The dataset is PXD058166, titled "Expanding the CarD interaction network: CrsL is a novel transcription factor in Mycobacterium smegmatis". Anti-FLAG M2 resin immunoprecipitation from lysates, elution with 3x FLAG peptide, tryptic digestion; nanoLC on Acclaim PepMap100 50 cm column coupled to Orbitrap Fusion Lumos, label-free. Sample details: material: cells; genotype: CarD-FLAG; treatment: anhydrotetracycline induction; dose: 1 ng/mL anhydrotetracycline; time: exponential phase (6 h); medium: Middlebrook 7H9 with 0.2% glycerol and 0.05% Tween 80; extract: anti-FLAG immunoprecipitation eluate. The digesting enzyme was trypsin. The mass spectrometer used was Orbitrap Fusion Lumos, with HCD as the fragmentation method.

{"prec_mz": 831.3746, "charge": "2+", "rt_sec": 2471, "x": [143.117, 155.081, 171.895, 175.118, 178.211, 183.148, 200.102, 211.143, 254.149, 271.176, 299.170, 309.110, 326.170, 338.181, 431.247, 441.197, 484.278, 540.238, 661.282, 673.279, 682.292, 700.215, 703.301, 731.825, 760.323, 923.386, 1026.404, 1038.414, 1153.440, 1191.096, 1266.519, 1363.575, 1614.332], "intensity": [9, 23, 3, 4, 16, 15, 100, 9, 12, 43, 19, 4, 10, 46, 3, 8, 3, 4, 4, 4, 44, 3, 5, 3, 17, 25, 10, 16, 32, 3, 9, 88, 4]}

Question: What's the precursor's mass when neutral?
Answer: Computed: 1660.735 Da. Method: (m/z − 1.00728) × 2.

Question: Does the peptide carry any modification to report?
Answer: The answer is no.

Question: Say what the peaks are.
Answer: 175.118 (y(1)+); 338.181 (y(2)+); 540.238 (y(4)+); 703.301 (y(5)+); 760.323 (y(6)+); 923.386 (y(7)+); 1038.414 (y(8)+); 1153.440 (y(9)+); 1266.519 (y(10)+); 1363.575 (y(11)+); 682.292 (y(11)++); 731.825 (y(12)++); 200.102 (b(3)+); 299.170 (b(4)+); 271.176 (a(4)+); 183.148 (PL-CO internal); 211.143 (PL internal); 326.170 (PLD internal); 441.197 (PLDD internal); 661.282 (PLDDYG internal)

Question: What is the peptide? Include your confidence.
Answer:
1) GAAVPLDDYGYSDYR	0.99

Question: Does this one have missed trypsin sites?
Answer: Missed cleavages: none.